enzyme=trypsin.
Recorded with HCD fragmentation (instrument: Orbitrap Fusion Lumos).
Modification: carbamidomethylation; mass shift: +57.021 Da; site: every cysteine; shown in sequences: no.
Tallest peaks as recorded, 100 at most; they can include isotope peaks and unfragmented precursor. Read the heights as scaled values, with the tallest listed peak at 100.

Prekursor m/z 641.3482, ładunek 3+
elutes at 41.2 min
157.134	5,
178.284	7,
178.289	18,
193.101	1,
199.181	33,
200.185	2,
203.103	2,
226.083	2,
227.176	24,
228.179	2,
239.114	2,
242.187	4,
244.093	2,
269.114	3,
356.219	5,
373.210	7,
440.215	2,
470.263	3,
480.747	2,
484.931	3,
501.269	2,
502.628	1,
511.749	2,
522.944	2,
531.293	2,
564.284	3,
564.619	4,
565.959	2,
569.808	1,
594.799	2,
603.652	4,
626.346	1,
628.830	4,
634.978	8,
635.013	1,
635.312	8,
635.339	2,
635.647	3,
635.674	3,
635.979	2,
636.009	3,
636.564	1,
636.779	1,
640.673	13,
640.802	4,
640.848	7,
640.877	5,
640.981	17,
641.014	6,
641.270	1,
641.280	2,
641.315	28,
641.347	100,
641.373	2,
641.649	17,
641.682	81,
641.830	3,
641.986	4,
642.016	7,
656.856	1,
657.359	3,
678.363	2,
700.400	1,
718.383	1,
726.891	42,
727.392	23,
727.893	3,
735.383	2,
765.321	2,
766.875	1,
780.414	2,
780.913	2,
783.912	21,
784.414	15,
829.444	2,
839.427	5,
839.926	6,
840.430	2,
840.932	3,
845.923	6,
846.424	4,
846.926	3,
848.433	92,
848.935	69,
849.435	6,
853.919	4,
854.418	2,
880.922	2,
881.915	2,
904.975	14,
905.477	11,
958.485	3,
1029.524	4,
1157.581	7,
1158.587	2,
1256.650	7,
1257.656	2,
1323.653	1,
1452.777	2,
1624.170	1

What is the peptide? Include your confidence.
IIENPVVQAEEAKQPEK - 99%

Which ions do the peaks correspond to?
641.35 parent(3+)
848.43 y15(2+)
641.68 parent(3+) 13C
848.94 y15(2+) 13C
726.89 y13(2+)
199.18 a2
227.18 b2
727.39 y13(2+) 13C
783.91 y14(2+)
784.41 y14(2+) 13C
904.98 y16(2+)
905.48 y16(2+) 13C
642.02 parent(3+) 13C2
373.21 y3
1157.58 y10
1256.65 y11
839.93 y15-NH3(2+)
849.44 y15(2+) 13C2
839.43 y15-H2O(2+)
356.22 b3
603.65 y16(3+)
1029.52 y9
628.83 y11(2+)
635.67 parent-NH3(3+)
470.26 b4
727.89 y13(2+) 13C2
840.93 y15-NH3(2+) 13C2
636.01 parent-NH3(3+) 13C
958.49 y8
829.44 y7
200.19 a2 13C
1158.59 y10 13C
501.27 y4
228.18 b2 13C
244.09 internal-EN
565.96 y15(3+)
635.34 parent-H2O(3+)
678.36 y12(2+)
840.43 y15-NH3(2+) 13C
522.94 y14(3+)
1257.66 y11 13C
1452.78 y13
440.22 internal-ENPV
226.08 internal-EN-H2O
700.40 y6
718.38 y13-NH3(2+)